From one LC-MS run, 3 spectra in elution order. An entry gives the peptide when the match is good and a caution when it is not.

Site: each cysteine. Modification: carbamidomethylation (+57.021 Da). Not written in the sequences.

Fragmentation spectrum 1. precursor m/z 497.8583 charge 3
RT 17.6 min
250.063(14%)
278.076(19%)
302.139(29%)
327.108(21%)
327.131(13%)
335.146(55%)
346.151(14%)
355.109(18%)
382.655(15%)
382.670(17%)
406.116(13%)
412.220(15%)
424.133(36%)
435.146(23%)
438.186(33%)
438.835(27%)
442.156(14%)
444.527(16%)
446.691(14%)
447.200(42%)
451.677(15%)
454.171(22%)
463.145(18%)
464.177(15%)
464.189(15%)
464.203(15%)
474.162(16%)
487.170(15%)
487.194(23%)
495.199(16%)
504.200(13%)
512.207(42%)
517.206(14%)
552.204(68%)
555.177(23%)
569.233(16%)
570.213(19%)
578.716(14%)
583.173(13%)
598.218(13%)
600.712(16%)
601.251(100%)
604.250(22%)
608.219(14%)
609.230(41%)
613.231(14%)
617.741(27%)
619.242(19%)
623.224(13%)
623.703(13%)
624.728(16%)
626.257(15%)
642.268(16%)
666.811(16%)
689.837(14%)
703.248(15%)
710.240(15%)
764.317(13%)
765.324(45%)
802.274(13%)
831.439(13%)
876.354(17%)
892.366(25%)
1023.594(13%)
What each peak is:
- 327.108: a3
- 335.146: y2
- 355.109: b3
- 382.655: y5^2
- 446.691: y6^2
- 464.189: y3
- 512.207: y7^2
- 569.233: y8^2
- 570.213: b9-18^2
- 583.173: b5-17
- 601.251: y4
- 609.230: y9-17^2
- 617.741: y9^2
- 710.240: b6-18
- 764.317: y5
- 892.366: y6
Suggested sequence: CPN(-17.03)NMQYHECR
Match probability: 65%
Other candidates: CPNN(-17.03)MQYHECR [5%]
Observed mass: 1490.553 Da

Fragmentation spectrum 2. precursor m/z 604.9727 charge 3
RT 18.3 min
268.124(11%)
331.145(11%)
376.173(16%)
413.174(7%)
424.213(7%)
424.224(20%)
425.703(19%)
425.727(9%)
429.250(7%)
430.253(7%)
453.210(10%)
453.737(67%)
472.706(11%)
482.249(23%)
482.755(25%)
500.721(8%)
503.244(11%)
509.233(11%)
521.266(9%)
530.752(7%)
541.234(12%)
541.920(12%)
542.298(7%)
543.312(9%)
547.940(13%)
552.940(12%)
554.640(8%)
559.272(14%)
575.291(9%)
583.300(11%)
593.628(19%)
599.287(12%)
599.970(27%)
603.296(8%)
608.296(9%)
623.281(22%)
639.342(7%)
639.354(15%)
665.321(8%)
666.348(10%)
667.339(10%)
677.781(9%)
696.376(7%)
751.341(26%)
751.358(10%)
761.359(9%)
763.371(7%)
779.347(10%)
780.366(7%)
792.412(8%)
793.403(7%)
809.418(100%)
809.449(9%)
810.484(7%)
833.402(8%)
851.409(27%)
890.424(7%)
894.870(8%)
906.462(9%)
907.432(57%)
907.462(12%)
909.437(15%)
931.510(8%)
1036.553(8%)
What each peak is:
- 424.224: b5
- 429.250: y5
- 453.737: y10^2
- 482.249: y11^2
- 482.755: y11^2 iso1
- 509.233: internal PP(+15.99)GPSG
- 521.266: b6
- 542.298: y6
- 552.940: y19^3
- 599.287: parent-17^3
- 603.296: y14^2
- 608.296: b7
- 639.342: y7
- 665.321: b8
- 696.376: y8
- 761.359: b9-18
- 780.366: y18^2
- 809.418: y9
- 906.462: y10
- 907.432: b11
Suggested sequence: VGPP(+15.99)GPSGNAGPP(+15.99)GPP(+15.99)GPAGK
Match probability: 65%
Observed mass: 1811.896 Da

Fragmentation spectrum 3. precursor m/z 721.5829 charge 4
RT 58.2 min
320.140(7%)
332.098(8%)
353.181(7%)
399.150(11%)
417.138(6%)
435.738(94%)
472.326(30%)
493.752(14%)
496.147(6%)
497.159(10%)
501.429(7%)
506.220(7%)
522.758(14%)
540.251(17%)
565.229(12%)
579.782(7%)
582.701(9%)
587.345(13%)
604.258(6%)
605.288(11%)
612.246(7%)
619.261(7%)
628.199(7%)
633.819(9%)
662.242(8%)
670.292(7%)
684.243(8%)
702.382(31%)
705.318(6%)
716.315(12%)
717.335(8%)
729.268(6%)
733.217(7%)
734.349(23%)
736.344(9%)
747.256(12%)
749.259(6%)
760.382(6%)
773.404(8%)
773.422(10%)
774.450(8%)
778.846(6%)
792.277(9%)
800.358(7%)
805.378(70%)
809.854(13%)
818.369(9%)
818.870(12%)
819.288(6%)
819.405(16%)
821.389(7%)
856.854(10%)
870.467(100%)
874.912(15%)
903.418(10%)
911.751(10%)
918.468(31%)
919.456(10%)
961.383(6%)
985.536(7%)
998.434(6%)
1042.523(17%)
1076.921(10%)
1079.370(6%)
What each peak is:
- 353.181: b4-18
- 435.738: y8^2
- 472.326: y4
- 587.345: y5
- 605.288: b6
- 702.382: y6
- 716.315: b7-18
- 717.335: parent-17^4
- 734.349: b7
- 773.422: y7
- 805.378: b8
- 809.854: y15-17^2
- 818.369: y15^2
- 818.870: y15^2 iso1
- 870.467: y8
- 874.912: y16^2
- 903.418: y17^2
- 918.468: b9
- 1042.523: y10
Suggested sequence: VPSSYAEALCGLCGNFN(+0.98)GDPADDLALR
Match probability: 75%
Other candidates: VPSSYAEALCGLCGN(+0.98)FNGDPADDLALR [20%]
Observed mass: 2882.302 Da

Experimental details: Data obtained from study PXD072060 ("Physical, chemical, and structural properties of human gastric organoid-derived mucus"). Organisms in this study: Homo sapiens and Sus scrofa domesticus. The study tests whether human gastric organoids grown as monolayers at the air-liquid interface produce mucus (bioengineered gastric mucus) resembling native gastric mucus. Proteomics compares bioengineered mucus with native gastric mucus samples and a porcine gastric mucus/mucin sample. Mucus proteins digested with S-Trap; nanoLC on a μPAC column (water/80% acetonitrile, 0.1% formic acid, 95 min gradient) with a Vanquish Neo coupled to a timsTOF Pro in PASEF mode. Protein cleavage by trypsin. Instrument for these spectra: Bruker Daltonics timsTOF series.